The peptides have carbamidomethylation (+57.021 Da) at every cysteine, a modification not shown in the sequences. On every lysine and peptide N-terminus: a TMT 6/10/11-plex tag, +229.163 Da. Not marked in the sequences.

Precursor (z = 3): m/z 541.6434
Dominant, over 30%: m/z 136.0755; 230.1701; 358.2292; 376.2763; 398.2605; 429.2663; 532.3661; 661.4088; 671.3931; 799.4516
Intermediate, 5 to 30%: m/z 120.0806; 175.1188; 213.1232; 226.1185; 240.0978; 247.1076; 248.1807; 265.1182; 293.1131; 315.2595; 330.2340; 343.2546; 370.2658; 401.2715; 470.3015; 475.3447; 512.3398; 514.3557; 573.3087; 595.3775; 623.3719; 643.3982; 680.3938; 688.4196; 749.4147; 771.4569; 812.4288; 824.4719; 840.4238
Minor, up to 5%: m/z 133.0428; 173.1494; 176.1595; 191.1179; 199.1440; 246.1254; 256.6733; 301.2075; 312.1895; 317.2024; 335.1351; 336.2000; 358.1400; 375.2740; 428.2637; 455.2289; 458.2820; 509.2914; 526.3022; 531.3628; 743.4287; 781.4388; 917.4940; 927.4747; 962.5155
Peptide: QALEQYEGVK (prob. 99%)
Mods: only the fixed ones
Formula: C67[13C]8H121N15[15N]2O22
Monoisotopic mass: 1621.9081 Da
Precursor mass error: +0.2 ppm
Cleavages seen: 8 of 9
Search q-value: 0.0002
Protein match: Switching B-cell complex subunit SWAP70 (Swap70, D3ZRE7)
Residues: 548-557
Organism: Rattus norvegicus
Residues the ladder does not order: L3-E4
Peak identities: 376.2763 [y_1] | 475.3447 [y_2] | 532.3661 [y_3] | 661.4088 [y_4] | 824.4719 [y_5] | 358.2292 [b_1] | 429.2663 [b_2] | 671.3931 [b_4] | 799.4516 [b_5] | 962.5155 [b_6] | 643.3982 [y_4-H2O] | 781.4388 [b_5-H2O] | 330.2340 [a_1] | 401.2715 [a_2] | 514.3557 [a_3] | 771.4569 [a_5] | 265.1182 [YE-CO internal] | 293.1131 [YE internal] | 136.0755 [immonium Y] | 230.1701 [intact tag]

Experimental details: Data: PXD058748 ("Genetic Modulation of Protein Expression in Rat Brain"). Taxon: Rattus norvegicus. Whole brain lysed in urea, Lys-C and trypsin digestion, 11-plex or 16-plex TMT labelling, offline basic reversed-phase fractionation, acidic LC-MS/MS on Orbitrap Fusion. Recorded for this sample: material: whole brain. The peptides result from digestion with trypsin. Acquisition details: instrument Orbitrap Fusion, fragmentation HCD.